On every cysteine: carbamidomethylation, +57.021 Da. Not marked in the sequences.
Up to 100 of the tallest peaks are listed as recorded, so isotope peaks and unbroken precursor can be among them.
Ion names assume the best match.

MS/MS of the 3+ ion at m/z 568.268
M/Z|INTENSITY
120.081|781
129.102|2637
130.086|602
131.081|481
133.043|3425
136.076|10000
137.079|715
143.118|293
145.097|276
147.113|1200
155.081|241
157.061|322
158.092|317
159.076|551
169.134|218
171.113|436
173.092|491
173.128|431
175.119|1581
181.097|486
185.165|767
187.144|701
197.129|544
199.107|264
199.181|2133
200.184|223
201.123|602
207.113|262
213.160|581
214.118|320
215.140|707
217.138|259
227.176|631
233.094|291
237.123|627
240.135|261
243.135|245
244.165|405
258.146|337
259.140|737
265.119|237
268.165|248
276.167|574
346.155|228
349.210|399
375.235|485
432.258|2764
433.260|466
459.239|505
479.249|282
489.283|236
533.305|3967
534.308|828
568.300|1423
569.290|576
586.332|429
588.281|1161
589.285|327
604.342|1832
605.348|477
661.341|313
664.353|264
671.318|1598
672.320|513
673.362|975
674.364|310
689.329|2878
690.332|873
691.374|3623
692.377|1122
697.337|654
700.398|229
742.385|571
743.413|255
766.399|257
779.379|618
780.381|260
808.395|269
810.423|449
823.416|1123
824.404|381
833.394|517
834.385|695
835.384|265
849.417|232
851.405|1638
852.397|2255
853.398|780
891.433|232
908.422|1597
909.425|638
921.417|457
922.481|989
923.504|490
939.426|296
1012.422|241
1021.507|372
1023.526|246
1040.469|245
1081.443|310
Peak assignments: 131.08 -> int(SA-CO), 133.04 -> imm. C(cam), 136.08 -> imm. Y, 137.08 -> imm. Y M+1, 145.10 -> int(AT-CO), 155.08 -> int(AT-H2O), 158.09 -> y1-NH3, 159.08 -> int(SA), 173.09 -> int(AT), 173.13 -> int(VT-CO), 175.12 -> y1, 201.12 -> int(VT), 215.14 -> int(LE-CO), 237.12 -> int(TY-CO), 240.14 -> int(TGV-H2O), 243.14 -> int(LE), 258.15 -> int(TGV), 259.14 -> y2-NH3, 265.12 -> int(TY), 276.17 -> y2, 346.16 -> b3, 375.24 -> y3, 432.26 -> y4, 433.26 -> y4 M+1, 459.24 -> b4, 533.31 -> y5, 534.31 -> y5 M+1, 586.33 -> y6-H2O, 588.28 -> b5, 589.29 -> b5 M+1, 604.34 -> y6, 605.35 -> y6 M+1, 671.32 -> b6-H2O, 672.32 -> b6-H2O M+1, 673.36 -> y7-H2O, 674.36 -> y7-H2O M+1, 689.33 -> b6, 690.33 -> b6 M+1, 691.37 -> y7, 692.38 -> y7 M+1, 833.39 -> y8-H2O, 834.39 -> b7-H2O, 835.38 -> b7-H2O M+1, 851.41 -> y8, 852.40 -> b7, 853.40 -> b7 M+1, 1012.42 -> b8, 1081.44 -> b9-H2O
Proposed peptides: {"KGCLETYCSATGVTR": "99%"}
Formula: C69H115N21O25S2
Matched intensity: 65%
Cleavages seen: 12 of 14
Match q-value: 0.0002
Neutral mass: 1701.782 Da
Stretches of unproven order: K1-C3
Probably mixed in: LLEDSEVTTK (2+), giving 147.11 -> y1, 227.18 -> b2, 349.21 -> y3, 664.35 -> y6, 779.38 -> y7, 908.42 -> y8, 1021.51 -> y9

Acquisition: The sample was digested using trypsin. The mass spectrometer used was Q Exactive HF, with HCD as the fragmentation method.